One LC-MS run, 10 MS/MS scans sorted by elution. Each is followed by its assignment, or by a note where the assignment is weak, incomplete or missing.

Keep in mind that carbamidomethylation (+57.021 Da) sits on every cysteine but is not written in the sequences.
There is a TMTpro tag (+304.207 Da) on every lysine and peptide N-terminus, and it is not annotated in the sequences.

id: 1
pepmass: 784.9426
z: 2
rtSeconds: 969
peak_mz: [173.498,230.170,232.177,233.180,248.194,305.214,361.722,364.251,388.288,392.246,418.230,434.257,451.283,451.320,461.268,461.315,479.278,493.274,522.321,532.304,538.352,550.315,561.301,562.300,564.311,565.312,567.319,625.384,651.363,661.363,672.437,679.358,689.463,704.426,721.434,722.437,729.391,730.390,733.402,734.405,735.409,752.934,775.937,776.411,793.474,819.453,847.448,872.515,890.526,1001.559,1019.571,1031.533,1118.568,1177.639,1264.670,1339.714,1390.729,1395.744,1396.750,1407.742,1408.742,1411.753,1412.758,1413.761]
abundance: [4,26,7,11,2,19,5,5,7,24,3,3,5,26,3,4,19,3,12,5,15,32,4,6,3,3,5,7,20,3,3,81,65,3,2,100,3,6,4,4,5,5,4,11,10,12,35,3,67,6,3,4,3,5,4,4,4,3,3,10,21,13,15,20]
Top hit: NAANTEAAAK [0.25] / NAANTAEAAK [0.10] / SSARSSARSSIR [0.05]
Interpreted peaks, assuming the first:
y1	451.320
y5	793.474
b5	776.411
b9	1118.568
y9-NH3²⁺	567.319
precursor-H2O²⁺	775.937
tag ion	305.214

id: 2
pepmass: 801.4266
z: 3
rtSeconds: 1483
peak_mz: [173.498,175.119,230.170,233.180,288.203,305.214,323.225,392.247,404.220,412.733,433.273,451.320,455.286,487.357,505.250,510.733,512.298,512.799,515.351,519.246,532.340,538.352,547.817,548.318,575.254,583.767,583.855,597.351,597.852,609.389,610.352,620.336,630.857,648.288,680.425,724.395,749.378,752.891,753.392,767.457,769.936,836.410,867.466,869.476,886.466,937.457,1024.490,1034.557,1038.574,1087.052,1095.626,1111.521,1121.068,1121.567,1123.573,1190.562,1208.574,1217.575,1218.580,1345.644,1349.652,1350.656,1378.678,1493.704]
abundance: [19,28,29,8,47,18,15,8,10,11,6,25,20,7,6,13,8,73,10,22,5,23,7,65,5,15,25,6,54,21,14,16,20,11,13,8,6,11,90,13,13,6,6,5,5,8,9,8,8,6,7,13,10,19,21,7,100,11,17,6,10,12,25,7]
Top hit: GKDDAVPSSTSESSALSR [0.99]
Molecular formula: C87[13C]14H170N24[15N]4O38
Error: -0.1 ppm
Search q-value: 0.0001
Stretches of unproven order: G1-D3, S13-S17
Interpreted peaks:
y1	175.119
y6	620.336
y7	749.378
y8	836.410
y9	937.457
y10	1024.490
y11	1111.521
y12	1208.574
y14	1378.678
y15	1493.704
b3²⁺	455.286
b4²⁺	512.799
b5	1095.626
b5²⁺	548.318
b6²⁺	597.852
y12-H2O	1190.562
tag ion	305.214

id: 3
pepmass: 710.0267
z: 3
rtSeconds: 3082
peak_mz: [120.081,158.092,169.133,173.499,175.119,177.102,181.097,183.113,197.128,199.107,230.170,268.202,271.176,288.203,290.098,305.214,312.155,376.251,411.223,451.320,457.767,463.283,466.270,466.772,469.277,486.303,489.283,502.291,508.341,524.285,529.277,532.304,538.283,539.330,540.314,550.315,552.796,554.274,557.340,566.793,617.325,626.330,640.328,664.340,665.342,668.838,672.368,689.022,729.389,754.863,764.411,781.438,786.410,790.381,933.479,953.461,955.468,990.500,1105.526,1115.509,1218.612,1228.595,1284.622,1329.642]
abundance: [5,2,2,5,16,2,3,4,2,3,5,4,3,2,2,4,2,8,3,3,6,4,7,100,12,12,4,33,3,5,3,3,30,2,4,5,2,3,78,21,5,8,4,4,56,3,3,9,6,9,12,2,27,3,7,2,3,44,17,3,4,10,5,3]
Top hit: ASSDVM(+15.99)LNGFGGDAPTLR [0.99]
Molecular formula: C84[13C]7H147N23[15N]2O31S
Error: -0.4 ppm
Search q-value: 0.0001
Stretches of unproven order: M6-N8, P15-T16
Interpreted peaks:
y1	175.119
y2	288.203
y4	486.303
y5	557.340
y6	672.368
y7	729.389
y8	786.410
y9	933.479
y10	990.500
b1	376.251
b2	463.283
b3	550.315
b4	665.342
b5	764.411
y1-NH3	158.092
y2-NH3	271.176
y4-NH3	469.277
y5-H2O	539.330
y5-NH3	540.314
b3-H2O	532.304
int. PT-H2O	181.097
int. PT	199.107
int. SSD	290.098
immonium F	120.081
tag ion	305.214

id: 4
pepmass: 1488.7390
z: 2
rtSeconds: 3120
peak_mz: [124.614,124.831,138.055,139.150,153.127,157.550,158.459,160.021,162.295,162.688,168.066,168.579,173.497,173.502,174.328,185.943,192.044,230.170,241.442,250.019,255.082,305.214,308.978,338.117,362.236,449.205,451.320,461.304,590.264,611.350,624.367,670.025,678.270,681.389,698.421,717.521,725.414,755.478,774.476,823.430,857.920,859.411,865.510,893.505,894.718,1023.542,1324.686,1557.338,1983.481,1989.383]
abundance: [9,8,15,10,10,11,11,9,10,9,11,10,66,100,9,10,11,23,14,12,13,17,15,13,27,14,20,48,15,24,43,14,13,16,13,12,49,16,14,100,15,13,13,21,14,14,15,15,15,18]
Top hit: GVYTPAPGTDSSQSSDVSLPDCK [0.90]
Molecular formula: C114[13C]14H204N28[15N]4O46S
Error: -1.5 ppm
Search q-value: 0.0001
Stretches of unproven order: P5-A6, P7-V17, S18-L19, P20-D21
Interpreted peaks:
y1	451.320
y2	611.350
y4	823.430
y6	1023.542
b1	362.236
b2	461.304
b3	624.367
b4	725.414
b6	893.505
a6	865.510
tag ion	305.214

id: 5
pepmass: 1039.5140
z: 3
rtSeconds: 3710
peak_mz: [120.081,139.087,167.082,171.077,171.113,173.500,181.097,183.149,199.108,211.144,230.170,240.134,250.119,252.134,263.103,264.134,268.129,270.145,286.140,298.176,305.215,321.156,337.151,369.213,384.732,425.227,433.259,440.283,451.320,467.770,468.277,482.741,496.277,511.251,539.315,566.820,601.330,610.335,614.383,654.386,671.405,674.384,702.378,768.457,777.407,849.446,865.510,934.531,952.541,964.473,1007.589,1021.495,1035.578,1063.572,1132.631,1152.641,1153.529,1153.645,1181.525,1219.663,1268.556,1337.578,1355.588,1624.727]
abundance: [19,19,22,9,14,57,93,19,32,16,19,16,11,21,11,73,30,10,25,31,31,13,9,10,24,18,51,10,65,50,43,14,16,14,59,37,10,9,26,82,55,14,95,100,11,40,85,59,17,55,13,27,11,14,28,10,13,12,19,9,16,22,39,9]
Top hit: YAYFNGCSSPTAPLSPM(+15.99)SPPGYK [0.90]
Molecular formula: C129[13C]14H212N28[15N]4O41S2
Error: -2.5 ppm
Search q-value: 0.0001
Stretches of unproven order: N5-M17
Interpreted peaks:
y1	451.320
y2	614.383
y3	671.405
y4	768.457
y4²⁺	384.732
y5	865.510
y5²⁺	433.259
y6	952.541
b1	468.277
b2	539.315
b3	702.378
b4	849.446
y6-H2O	934.531
y6-H2O²⁺	467.770
y7-CH4SO	1035.578
y8-CH4SO	1132.631
y9-CH4SO	1219.663
b9-NH3	1337.578
a1	440.283
a3	674.384
int. PT-CO	171.113
int. PT-H2O	181.097
int. PL-CO	183.149
int. PT	199.108
int. PL	211.144
int. PPG	252.134
int. SPT-H2O	268.129
int. PTA	270.145
int. SPT	286.140
int. PLS	298.176
int. APLS	369.213
immonium F	120.081
tag ion	305.215

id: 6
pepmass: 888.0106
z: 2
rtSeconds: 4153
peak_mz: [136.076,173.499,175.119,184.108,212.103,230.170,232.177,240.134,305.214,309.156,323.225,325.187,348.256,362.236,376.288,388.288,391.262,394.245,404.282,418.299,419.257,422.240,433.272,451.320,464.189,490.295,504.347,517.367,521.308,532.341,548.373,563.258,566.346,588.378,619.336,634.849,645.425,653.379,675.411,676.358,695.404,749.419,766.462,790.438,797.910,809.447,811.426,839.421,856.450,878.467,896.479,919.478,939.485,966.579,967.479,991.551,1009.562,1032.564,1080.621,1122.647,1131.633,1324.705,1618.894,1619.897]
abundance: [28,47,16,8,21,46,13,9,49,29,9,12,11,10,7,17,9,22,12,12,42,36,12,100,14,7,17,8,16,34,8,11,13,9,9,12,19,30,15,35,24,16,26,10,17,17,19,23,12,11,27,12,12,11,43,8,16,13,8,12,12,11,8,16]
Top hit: NLYNSILSDK [0.99]
Molecular formula: C67[13C]14H133N15[15N]4O24
Error: -3.1 ppm
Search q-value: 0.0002
Stretches of unproven order: none
Interpreted peaks:
y1	451.320
y2	566.346
y3	653.379
y4	766.462
y6	966.579
y7	1080.621
b1	419.257
b2	532.341
b3	695.404
b4	809.447
b5	896.479
b6	1009.562
b7	1122.647
b9	1324.705
b5-H2O	878.467
b6-H2O	991.551
a1	391.262
a2	504.347
immonium Y	136.076
tag ion	305.214

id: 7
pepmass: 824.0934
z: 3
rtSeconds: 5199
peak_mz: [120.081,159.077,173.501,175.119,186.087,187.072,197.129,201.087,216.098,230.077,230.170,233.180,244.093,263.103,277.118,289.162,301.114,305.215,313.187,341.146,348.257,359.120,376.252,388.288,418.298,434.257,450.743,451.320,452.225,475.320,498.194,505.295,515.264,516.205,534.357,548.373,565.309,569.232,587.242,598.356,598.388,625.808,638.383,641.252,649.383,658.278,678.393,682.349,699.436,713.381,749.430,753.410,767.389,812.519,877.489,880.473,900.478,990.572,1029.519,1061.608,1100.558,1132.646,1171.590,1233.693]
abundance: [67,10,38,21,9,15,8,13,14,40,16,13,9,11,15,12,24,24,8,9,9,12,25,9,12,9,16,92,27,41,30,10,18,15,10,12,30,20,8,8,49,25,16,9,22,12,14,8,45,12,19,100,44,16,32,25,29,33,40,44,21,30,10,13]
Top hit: AVYDFEAAEDNELTFK [0.99]
Molecular formula: C100[13C]14H170N20[15N]4O36
Error: +0.9 ppm
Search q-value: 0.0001
Stretches of unproven order: E9-E12
Interpreted peaks:
y1	451.320
y2	598.388
y3	699.436
y4	812.519
b1	376.252
b2	475.320
b3	638.383
b4	753.410
b5	900.478
b6	1029.519
b7	1100.558
b8	1171.590
a1	348.257
int. EDN	359.120
immonium F	120.081
tag ion	305.215

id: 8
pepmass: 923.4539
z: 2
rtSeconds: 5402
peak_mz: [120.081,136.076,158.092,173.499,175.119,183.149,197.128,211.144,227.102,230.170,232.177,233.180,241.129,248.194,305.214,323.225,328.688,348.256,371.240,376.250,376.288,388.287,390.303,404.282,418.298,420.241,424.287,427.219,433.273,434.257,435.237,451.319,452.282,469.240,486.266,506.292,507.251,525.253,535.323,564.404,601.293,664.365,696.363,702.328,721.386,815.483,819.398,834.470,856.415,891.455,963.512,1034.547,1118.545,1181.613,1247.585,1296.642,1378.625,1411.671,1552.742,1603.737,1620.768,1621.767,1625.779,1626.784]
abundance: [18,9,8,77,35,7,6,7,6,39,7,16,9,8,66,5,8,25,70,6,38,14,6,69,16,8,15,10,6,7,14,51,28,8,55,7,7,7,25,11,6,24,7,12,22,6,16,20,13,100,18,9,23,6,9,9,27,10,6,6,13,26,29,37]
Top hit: VMEGLEAFDDLM(+15.99)R [0.99]
Molecular formula: C73[13C]7H129N17[15N]2O26S2
Error: -2.2 ppm
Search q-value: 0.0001
Stretches of unproven order: L11-M12
Interpreted peaks:
y1	175.119
y3	435.237
b1	404.282
b2	535.323
b3	664.365
b4	721.386
b5	834.470
b6	963.512
b7	1034.547
b8	1181.613
b9	1296.642
b10	1411.671
y1-NH3	158.092
y3-CH4SO	371.240
y4-CH4SO	486.266
y5-CH4SO	601.293
y7-CH4SO	819.398
y10-CH4SO	1118.545
y11-CH4SO	1247.585
y12-CH4SO	1378.625
a1	376.288
precursor-CH4SO²⁺	891.455
immonium F	120.081
tag ion	305.214

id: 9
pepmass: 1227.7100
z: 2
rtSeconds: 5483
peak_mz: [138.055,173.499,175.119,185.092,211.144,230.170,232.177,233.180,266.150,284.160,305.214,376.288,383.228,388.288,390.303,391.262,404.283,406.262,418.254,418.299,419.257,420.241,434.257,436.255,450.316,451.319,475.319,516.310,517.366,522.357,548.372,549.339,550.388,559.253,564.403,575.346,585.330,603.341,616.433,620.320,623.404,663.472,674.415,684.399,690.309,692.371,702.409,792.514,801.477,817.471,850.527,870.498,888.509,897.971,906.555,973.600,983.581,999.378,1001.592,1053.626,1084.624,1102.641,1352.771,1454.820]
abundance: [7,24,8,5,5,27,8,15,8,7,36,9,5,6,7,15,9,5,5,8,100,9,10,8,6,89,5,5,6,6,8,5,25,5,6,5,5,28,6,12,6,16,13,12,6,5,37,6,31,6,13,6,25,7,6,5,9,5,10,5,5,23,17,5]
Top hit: NPSVVSLTPTTFNELVK [0.99]
Molecular formula: C99[13C]14H186N22[15N]4O33
Error: +1.1 ppm
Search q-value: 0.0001
Stretches of unproven order: P9-T11
Interpreted peaks:
y1	451.319
y2	550.388
y3	663.472
y4	792.514
y5	906.555
y6	1053.626
y9	1352.771
b1	419.257
b2	516.310
b3	603.341
b4	702.409
b5	801.477
b6	888.509
b7	1001.592
b8	1102.641
b3-H2O	585.330
b4-H2O	684.399
b6-H2O	870.498
b7-H2O	983.581
b8-H2O	1084.624
a1	391.262
a3	575.346
a4	674.415
a7	973.600
int. PS	185.092
int. PSV-H2O	266.150
int. PSV	284.160
int. PSVV	383.228
int. PTTFNE	690.309
tag ion	305.214

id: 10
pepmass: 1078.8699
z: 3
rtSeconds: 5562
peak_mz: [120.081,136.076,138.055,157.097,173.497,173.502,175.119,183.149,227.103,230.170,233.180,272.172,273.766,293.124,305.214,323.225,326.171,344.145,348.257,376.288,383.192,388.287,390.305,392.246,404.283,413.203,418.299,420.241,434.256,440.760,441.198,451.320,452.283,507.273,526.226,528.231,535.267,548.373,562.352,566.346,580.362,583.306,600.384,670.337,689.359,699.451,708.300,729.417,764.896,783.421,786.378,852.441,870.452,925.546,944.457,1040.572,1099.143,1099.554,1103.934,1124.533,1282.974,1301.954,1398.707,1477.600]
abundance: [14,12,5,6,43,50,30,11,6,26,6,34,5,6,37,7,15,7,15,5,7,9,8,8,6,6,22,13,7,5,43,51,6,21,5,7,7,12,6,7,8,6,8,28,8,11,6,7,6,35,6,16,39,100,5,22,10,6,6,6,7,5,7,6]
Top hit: SDYISPLDDLAFDM(+15.99)YQDPEVAQIIR [0.90]
Molecular formula: C138[13C]7H221N31[15N]2O48S
Error: +3.6 ppm
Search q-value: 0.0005
Stretches of unproven order: P6-Q16, P18-E19, A21-I24
Interpreted peaks:
y1	175.119
y5	600.384
y6	699.451
y8	925.546
y9	1040.572
b1	392.246
b2	507.273
b3	670.337
b4	783.421
b5	870.452
b5-H2O	852.441
int. PLD	326.171
int. LDD	344.145
int. SPLD	413.203
int. PLDD	441.198
immonium F	120.081
immonium Y	136.076
tag ion	305.214

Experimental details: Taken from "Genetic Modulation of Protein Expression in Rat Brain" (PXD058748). Taxonomy: Rattus norvegicus. Sample conditions: material: whole brain. Protease: trypsin. Instrument: Orbitrap Fusion, HCD.